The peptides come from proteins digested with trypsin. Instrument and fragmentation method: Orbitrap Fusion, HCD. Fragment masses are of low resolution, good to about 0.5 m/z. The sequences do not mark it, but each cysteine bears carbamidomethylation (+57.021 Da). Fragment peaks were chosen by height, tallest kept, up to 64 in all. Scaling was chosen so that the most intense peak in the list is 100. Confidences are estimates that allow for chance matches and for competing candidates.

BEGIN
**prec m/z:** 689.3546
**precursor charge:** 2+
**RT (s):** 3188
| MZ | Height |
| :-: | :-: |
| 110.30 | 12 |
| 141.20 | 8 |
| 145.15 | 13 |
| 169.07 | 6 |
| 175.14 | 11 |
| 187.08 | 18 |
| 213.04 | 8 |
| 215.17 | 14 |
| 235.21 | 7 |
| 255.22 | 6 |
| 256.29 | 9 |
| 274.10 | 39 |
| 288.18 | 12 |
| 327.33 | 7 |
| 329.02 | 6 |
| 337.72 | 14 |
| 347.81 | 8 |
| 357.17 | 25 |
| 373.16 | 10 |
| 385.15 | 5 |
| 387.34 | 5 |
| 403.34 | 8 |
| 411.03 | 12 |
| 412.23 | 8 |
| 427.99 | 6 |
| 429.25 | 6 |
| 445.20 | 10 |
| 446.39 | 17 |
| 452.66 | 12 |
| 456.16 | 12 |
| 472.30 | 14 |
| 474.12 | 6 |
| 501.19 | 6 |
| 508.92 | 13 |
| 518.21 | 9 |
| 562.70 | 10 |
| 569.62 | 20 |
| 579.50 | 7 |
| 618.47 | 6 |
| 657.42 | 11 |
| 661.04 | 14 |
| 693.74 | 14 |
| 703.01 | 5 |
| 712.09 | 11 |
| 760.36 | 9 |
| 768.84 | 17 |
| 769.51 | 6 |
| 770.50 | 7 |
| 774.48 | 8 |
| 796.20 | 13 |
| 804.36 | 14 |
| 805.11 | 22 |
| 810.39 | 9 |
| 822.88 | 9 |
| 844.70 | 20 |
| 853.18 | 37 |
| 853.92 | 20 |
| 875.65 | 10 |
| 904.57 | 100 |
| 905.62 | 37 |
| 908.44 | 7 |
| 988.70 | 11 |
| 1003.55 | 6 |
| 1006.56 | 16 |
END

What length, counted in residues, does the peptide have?
Peptide length = 13 residues.

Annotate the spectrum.
| m/z | ion |
|---|---|
| 175.14 | y1 +R |
| 579.50 | y5 |
| 347.81 | y6(2+) +D |
| 904.57 | y8 +PI |
| 1003.55 | y9 +V |
| 145.15 | b2 +SG |
| 474.12 | b5 +ETV |
| 357.17 | b4-18 |
| 456.16 | b5-18 |
| 446.39 | a5 |
| 256.29 | y2-18 or b3-18 |
| 274.10 | b3 or y2 |
| 905.62 | y8 iso1 |

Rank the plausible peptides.
SGETVPIDAAYVR
Probability correct: 0.98
Lower-ranked matches: none found

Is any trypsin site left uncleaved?
Zero missed sites.

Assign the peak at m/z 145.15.
That peak, m/z 145.15, is b2: the first 2 residues (SG), charge 1+.

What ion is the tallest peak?
The signal at m/z 904.57 is annotated y8: the last 8 residues (PIDAAYVR), charge 1+.

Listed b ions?
b2 and b5.